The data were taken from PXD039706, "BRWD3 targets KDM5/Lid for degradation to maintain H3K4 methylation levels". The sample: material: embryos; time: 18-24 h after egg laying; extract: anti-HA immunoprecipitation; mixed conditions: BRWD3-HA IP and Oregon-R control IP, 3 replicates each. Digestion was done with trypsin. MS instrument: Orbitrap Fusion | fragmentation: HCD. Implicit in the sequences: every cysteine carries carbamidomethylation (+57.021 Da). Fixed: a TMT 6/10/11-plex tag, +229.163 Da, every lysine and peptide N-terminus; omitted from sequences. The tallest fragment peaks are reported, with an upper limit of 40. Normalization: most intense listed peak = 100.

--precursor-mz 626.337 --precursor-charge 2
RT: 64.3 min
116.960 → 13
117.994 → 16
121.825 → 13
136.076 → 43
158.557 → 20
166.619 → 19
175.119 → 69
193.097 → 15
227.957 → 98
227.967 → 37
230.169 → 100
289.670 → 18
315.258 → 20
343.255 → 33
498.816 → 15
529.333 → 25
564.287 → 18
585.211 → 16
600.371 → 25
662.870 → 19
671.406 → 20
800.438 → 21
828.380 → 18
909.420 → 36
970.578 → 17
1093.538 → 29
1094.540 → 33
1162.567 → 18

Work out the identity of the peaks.
136.076 immonium Y; 175.119 y1; 230.169 tag ion; 315.258 a1; 343.255 b1; 529.333 b2; 600.371 b3; 671.406 b4; 909.420 y7

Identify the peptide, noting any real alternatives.
- LWAAYQDR (very strong)

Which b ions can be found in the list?
b1, b2, b3 and b4.

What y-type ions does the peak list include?
y1 and y7.

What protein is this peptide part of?
Uridine 5'-monophosphate synthase (r-l, Q01637), residues 483 to 490.